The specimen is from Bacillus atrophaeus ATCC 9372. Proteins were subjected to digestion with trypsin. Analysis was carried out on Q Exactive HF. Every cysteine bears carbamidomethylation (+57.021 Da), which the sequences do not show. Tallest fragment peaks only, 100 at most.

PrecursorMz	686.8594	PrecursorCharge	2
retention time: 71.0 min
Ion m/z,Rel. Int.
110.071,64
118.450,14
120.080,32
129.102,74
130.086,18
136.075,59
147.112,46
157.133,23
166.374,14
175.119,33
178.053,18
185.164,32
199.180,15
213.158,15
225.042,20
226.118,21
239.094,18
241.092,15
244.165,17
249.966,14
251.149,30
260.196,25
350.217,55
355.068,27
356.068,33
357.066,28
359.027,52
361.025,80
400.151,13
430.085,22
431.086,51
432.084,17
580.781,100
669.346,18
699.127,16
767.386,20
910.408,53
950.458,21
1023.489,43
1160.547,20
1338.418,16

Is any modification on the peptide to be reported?
No, none to report.

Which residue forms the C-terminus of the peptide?
That is lysine (K).

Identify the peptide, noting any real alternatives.
VLHLDGDEAYLK (prob. 99%)

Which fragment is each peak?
{"H immonium": 110.071, "y(1)-H2O": 129.102, "y(1)-NH3": 130.086, "Y immonium": 136.075, "y(1)": 147.112, "a(2)": 185.164, "b(2)": 213.158, "int. LH": 251.149, "y(2)": 260.196, "b(3)": 350.217, "y(10)^2+": 580.781, "y(8)": 910.408, "b(9)": 950.458, "y(9)": 1023.489, "y(10)": 1160.547}

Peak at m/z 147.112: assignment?
At m/z 147.112: y(1), corresponding to the last residue (K), charge 1+.

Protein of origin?
Sporulation-specific protease (BATR1942_18825, A0ABM5M3F6), residues 111 to 122.

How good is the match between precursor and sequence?
Theory gives m/z 686.8590; the error is then +0.6 ppm.

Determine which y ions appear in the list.
y1, y2, y8, y9 and y10.